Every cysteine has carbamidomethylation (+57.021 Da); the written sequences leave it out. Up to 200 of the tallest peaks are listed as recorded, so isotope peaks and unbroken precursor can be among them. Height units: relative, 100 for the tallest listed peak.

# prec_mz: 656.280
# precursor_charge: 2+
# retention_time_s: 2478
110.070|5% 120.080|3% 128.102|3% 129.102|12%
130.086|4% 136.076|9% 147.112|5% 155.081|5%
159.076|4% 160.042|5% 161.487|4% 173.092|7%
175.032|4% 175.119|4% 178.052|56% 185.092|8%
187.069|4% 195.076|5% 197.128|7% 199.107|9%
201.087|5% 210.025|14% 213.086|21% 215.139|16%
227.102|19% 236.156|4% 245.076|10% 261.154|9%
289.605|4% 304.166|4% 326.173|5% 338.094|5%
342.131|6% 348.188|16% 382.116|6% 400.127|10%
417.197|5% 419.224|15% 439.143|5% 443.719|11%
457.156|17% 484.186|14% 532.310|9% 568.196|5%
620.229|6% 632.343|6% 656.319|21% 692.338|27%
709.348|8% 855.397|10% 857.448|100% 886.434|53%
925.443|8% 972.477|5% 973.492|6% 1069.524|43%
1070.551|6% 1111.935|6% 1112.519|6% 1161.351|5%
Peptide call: (-17.03)-QTEDYCLASNK
Estimated confidence: firm, 99%
Other candidates: nothing close
Chemical formula: C54H82N14O22S
Theoretical neutral mass: 1310.5449 Da
Bond coverage: 9 of 10
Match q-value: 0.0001
Protein match: Kunitz-type protease inhibitor 1 (SPINT1, O43278)
Position in protein: 245-255
Species: Homo sapiens
Residues whose order the peaks leave open: Q1-T2
Interpreted peaks: 692.34 = y6+ | 213.09 = b2+ | 457.16 = b4+ | 348.19 = y3+ | 419.22 = y4+ | 129.10 = y1-H2O+ | 855.40 = y7+ | 136.08 = imm Y | 532.31 = y5+ | 261.15 = y2+ | 185.09 = a2+ | 342.13 = b3+ | 147.11 = y1+ | 439.14 = b4-H2O+ | 195.08 = b2-H2O+ | 130.09 = y1-NH3+

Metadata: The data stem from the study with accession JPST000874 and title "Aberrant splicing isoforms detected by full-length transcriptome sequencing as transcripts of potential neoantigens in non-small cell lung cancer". The biological source of the sample is Homo sapiens. Sample details: material: cultured cells; health: non-small cell lung cancer; strain: VMRC-LCD; extract: tryptic peptides, SCX-StageTip fractionated. Digestion enzyme: trypsin. Tandem mass spectra were obtained on Orbitrap Fusion Lumos.